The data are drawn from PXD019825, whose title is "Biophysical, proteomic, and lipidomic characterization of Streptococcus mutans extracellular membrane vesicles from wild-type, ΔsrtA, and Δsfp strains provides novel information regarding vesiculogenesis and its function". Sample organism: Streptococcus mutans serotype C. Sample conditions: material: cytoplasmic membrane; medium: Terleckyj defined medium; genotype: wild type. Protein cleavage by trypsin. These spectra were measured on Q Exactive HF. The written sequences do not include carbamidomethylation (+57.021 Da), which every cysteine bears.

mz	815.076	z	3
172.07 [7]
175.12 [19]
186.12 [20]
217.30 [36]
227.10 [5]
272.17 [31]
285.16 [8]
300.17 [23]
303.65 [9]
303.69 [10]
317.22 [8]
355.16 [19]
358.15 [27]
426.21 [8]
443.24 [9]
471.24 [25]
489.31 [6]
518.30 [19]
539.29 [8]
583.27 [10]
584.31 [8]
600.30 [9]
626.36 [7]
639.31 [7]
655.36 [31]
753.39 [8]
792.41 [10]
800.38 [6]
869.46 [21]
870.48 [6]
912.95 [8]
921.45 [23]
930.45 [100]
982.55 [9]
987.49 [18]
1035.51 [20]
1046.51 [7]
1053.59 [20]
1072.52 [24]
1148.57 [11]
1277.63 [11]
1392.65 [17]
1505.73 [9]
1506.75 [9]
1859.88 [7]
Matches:
#1 IWGNIPEQLDEINEHHTNKR | firm, 99%
Modifications: none
Matched intensity: 67%
Bond coverage: 13 of 19
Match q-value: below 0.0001
Taxon: Streptococcus mutans
Observed mass: 2442.206 Da
Order taken from the database: I1-W2, G3-N4, P6-Q8, T17-K19
Assigned peaks: 172.07 int GN; 175.12 y1; 227.10 int PE; 272.17 a2; 285.16 int GNI; 300.17 b2; 358.15 int WGN; 443.24 a4; 471.24 b4; 518.30 y4; 583.27 int PEQLD; 584.31 b5; 639.31 y10++; 655.36 y5; 753.39 y12++; 792.41 y6; 921.45 y7; 930.45 y15++; 1035.51 y8; 1072.52 y18++; 1148.57 y9; 1277.63 y10; 1392.65 y11; 1505.73 y12; 1506.75 y12 iso1; 1859.88 y15